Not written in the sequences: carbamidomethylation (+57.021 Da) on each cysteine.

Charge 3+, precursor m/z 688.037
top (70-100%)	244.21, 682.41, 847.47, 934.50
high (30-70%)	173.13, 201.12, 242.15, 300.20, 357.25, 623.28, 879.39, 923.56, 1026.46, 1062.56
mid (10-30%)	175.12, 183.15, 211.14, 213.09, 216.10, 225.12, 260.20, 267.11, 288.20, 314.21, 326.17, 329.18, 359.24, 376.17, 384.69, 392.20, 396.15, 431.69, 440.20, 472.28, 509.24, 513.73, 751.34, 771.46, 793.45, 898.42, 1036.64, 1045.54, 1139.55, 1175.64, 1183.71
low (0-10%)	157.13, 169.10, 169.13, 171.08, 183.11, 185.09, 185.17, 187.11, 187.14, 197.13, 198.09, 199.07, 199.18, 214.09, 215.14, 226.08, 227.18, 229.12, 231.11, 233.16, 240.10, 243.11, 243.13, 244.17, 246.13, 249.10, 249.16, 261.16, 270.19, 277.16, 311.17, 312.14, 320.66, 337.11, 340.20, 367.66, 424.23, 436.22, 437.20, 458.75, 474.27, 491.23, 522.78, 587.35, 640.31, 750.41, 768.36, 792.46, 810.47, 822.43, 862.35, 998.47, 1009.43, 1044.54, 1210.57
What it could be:
1. HEELNQQFILQPIDPIK - 0.99
Modifications: none
Molecular formula: C94H148N24O28
Calculated monoisotopic mass: 2061.0895 Da
Cleavages seen: 13 of 16
Species: Entamoeba histolytica
Measured neutral mass: 2061.089 Da
Fragment ions: 249.10 (b(2)-18), 260.20 (y(2)), 267.11 (b(2)), 312.14 (b(5)^2+), 326.17 (PID internal), 357.25 (y(3)), 367.66 (b(6)-17^2+), 376.17 (b(6)^2+), 396.15 (b(3)), 431.69 (b(7)-17^2+), 440.20 (b(7)^2+), 472.28 (y(4)), 491.23 (b(4)-18), 509.24 (b(4)), 513.73 (b(8)^2+), 623.28 (b(5)), 682.41 (y(6)), 751.34 (b(6)), 792.46 (y(7)-18), 793.45 (y(7)-17), 810.47 (y(7)), 879.39 (b(7)), 923.56 (y(8)), 998.47 (a(8)), 1009.43 (b(8)-17), 1026.46 (b(8)), 1036.64 (y(9)), 1139.55 (b(9)), 1183.71 (y(10))

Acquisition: This sample is of Entamoeba histolytica HM-1:IMSS origin. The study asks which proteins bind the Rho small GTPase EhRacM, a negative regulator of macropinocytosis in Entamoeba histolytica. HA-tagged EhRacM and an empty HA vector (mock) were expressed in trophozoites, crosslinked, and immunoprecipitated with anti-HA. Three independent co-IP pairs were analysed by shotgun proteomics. Digested with trypsin. Which instrument? Orbitrap Fusion Lumos.